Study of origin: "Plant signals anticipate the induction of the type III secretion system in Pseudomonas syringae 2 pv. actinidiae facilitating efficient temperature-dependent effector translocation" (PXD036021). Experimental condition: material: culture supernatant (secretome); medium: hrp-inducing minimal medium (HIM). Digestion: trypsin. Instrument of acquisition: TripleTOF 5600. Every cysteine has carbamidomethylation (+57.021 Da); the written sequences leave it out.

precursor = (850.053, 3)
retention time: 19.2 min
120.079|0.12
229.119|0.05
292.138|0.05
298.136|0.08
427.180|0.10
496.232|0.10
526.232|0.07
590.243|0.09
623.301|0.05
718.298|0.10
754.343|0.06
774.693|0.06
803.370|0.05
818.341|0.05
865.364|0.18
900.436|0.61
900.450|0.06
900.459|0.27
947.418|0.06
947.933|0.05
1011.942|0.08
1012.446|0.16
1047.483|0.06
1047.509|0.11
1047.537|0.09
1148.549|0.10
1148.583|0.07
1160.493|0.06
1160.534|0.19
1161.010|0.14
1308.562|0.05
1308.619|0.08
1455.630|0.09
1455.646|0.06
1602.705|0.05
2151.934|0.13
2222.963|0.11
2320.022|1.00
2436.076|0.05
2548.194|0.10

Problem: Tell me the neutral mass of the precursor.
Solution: Using (m/z − 1.00728) × 3, the mass is 2547.137 Da.

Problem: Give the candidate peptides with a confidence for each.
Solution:
#1 LDPAQEYEFFCTFPGHISMMK 98%

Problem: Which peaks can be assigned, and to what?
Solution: 496.232 (y4) | 900.436 (y8) | 1047.509 (y9) | 1148.549 (y10) | 1455.646 (y12) | 1602.705 (y13) | 947.933 (y15++) | 1012.446 (y16++) | 2151.934 (y17) | 2222.963 (y18) | 2320.022 (y19) | 1160.534 (y19++) | 229.119 (b2) | 292.138 (internal PGH) | 718.298 (internal PAQEYE) | 120.079 (imm F)

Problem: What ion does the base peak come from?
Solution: m/z 2320.022: y19, the last 19 residues (PAQEYEFFCTFPGHISMMK), charge 1+.

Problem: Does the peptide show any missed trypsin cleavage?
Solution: There are none.

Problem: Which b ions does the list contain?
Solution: b2.